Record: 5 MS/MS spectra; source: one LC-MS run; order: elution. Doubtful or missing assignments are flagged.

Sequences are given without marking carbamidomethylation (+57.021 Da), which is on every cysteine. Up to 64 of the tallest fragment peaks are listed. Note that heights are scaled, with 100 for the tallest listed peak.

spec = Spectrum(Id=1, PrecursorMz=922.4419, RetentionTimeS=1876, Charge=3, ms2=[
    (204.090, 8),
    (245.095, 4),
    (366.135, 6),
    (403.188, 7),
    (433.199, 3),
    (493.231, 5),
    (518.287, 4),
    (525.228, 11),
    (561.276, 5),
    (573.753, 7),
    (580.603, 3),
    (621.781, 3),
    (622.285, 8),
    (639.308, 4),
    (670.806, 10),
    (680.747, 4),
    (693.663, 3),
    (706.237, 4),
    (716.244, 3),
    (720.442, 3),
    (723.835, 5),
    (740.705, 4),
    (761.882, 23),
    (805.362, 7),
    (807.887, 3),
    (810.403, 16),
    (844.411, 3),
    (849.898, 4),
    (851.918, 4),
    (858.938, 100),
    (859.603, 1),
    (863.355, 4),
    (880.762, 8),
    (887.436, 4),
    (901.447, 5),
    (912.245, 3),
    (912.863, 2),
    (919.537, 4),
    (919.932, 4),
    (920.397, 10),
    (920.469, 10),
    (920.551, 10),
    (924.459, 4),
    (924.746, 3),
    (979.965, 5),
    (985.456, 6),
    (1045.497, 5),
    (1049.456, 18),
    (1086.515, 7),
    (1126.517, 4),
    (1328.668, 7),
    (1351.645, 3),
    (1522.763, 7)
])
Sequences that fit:
1. HPTPQPM(ox)PM(ox)PPPPPSVSANSAQSQPR	90%
Peak labels: 245.095 [int PM(ox)], 403.188 [b(7)^2], 525.228 [b(9)^2], 561.276 [b(5)], 573.753 [b(10)^2], 622.285 [b(11)^2], 670.806 [b(12)^2], 761.882 [y(15)^2], 805.362 [b(7)], 810.403 [y(16)^2], 851.918 [b(16)-18^2], 858.938 [y(17)^2], 887.436 [y(8)], 985.456 [b(9)-64], 1045.497 [y(10)], 1049.456 [b(9)], 1328.668 [y(13)], 1522.763 [y(15)]

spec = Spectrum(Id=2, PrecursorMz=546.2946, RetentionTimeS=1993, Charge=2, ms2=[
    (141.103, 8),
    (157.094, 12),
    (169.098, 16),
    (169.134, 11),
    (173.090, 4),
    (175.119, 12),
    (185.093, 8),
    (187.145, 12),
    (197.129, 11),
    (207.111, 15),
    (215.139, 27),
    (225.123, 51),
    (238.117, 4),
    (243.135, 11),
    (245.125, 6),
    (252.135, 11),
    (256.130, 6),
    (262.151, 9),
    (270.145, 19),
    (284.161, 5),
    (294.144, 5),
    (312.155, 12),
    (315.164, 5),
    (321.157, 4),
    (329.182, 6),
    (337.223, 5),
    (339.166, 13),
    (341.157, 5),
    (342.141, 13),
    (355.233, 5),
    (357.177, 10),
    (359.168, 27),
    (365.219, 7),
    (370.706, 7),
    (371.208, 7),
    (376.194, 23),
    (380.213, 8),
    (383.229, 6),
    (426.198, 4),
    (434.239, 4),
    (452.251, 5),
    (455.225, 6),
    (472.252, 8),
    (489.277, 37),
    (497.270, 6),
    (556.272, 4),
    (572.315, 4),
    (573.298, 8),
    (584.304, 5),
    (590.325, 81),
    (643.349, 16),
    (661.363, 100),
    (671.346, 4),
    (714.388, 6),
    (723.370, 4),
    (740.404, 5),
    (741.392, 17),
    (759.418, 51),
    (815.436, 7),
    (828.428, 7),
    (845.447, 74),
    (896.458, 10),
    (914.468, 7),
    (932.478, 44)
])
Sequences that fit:
1. APYVAKAESR	70%
Peak labels: 141.103 [a(2)], 169.098 [b(2)], 175.119 [y(1)], 245.125 [y(2)-17], 262.151 [y(2)], 329.182 [int KAE], 572.315 [y(5)-18], 573.298 [y(5)-17], 590.325 [y(5)], 643.349 [y(6)-18], 661.363 [y(6)]

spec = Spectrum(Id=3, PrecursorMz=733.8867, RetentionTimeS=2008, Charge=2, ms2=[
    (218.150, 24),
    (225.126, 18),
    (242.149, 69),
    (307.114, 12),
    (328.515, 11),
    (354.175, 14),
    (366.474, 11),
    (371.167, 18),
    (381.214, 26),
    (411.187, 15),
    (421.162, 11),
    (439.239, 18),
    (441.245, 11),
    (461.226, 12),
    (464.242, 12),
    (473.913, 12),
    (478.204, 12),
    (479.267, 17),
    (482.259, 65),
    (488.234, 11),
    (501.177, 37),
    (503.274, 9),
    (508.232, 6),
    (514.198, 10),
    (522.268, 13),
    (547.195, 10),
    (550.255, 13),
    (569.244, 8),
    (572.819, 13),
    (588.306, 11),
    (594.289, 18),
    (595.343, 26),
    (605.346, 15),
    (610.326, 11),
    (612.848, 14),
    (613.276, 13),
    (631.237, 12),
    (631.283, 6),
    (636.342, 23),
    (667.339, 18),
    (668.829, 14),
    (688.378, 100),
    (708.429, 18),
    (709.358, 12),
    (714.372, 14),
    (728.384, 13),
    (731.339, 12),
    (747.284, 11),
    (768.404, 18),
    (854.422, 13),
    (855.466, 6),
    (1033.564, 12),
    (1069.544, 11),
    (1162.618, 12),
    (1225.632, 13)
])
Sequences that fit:
1. IQQNQM(ox)LITYAK	99%
Peak labels: 218.150 [y(2)], 225.126 [b(2)-17], 242.149 [b(2)], 371.167 [int QQN], 381.214 [y(3)], 482.259 [y(4)], 595.343 [y(5)], 668.829 [y(11)-17^2], 708.429 [y(6)], 854.422 [b(7)-18], 855.466 [y(7)], 1033.564 [y(9)-64], 1069.544 [b(9)-17], 1225.632 [y(10)]

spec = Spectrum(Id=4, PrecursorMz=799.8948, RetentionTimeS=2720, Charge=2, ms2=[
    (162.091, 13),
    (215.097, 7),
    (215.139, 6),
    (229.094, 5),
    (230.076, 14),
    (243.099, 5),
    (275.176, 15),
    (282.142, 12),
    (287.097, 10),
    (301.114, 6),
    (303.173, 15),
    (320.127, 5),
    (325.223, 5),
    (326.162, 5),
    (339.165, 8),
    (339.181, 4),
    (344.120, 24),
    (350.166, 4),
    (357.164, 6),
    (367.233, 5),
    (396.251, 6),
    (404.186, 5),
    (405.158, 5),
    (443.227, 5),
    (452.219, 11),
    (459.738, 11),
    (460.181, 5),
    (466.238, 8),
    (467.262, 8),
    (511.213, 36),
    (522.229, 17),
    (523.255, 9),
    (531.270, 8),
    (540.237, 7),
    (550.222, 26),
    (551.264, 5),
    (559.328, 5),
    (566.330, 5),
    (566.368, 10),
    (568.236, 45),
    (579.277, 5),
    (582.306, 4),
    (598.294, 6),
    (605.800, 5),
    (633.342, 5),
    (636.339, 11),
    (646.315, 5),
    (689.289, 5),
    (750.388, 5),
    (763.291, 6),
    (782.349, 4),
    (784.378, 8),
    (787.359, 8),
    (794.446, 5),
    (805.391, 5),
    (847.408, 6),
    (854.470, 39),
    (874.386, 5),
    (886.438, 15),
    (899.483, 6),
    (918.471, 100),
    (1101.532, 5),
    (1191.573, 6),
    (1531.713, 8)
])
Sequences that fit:
1. (pyro)-QIGGDGGLPANLAGM(ox)TK	99%
Peak labels: 230.076 [int GGD], 282.142 [b(3)], 287.097 [int GGDG], 339.165 [b(4)], 452.219 [y(4)], 459.738 [y(9)^2], 467.262 [int PANLA], 511.213 [b(6)], 523.255 [y(5)], 540.237 [a(7)], 550.222 [b(7)-18], 568.236 [b(7)], 636.339 [y(6)], 750.388 [y(7)], 854.470 [y(9)-64], 918.471 [y(9)]

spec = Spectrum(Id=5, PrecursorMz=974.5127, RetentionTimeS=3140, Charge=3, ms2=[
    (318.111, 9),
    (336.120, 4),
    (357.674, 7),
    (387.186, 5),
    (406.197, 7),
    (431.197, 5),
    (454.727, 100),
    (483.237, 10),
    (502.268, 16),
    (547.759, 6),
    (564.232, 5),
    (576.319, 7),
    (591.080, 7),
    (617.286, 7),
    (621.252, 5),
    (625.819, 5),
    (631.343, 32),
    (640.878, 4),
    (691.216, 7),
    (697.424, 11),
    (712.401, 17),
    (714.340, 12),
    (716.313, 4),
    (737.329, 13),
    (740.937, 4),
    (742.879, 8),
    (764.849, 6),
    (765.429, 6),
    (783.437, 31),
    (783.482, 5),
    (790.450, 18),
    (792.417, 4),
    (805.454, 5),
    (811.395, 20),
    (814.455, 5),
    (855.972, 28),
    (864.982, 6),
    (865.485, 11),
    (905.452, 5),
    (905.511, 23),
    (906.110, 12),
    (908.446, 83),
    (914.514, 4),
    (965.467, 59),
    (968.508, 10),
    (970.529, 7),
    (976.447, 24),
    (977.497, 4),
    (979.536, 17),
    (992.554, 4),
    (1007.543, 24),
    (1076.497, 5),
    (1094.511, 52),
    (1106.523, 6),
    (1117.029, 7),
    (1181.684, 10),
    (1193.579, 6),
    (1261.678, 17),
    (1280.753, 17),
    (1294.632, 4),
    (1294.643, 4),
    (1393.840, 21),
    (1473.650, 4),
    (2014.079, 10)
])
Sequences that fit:
1. TLGLVLLRGEEVISM(ox)TVEGPPPPEESR	99%
Peak labels: 318.111 [int SM(ox)T-18], 336.120 [int SM(ox)T], 357.674 [y(6)^2], 387.186 [int TVEG], 406.197 [y(7)^2], 454.727 [y(8)^2], 483.237 [y(9)^2], 547.759 [y(10)^2], 617.286 [y(5)], 640.878 [b(12)^2], 697.424 [b(13)^2], 714.340 [y(6)], 740.937 [b(14)^2], 764.849 [y(14)^2], 805.454 [b(15)-18^2], 811.395 [y(7)], 814.455 [b(15)^2], 855.972 [b(16)-18^2], 864.982 [b(16)^2], 865.485 [b(16)^2 13C], 905.511 [b(17)-18^2], 908.446 [y(8)], 914.514 [b(17)^2], 965.467 [y(9)], 968.508 [p-18^3], 970.529 [b(18)-17^2], 1007.543 [b(19)^2], 1076.497 [y(10)-18], 1094.511 [y(10)], 1106.523 [y(20)^2], 1181.684 [b(11)], 1193.579 [y(11)], 1280.753 [b(12)], 1294.632 [y(12)], 1393.840 [b(13)], 2014.079 [b(19)]

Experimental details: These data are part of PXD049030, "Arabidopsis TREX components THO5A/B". Derived from Arabidopsis thaliana. Affinity purification combined with mass spectrometry of GS-tagged components of the Arabidopsis THO/TREX complex in cultured cells, to identify complex subunits. The study shows that THO5A and THO5B co-purify with the THO core complex and examines their role in mRNA export. GS-tagged proteins purified by IgG affinity from cultured Arabidopsis cells, separated by SDS-PAGE, lanes cut into slices, in-gel trypsin digest; nano C18 reversed-phase LC, maXis plus UHR-QTOF, data-dependent CID MS/MS. Sample details: material: cultured cells; extract: IgG affinity purification of GS-tagged protein, in-gel tryptic digest. Protease: trypsin. The instrument in this experiment was maXis.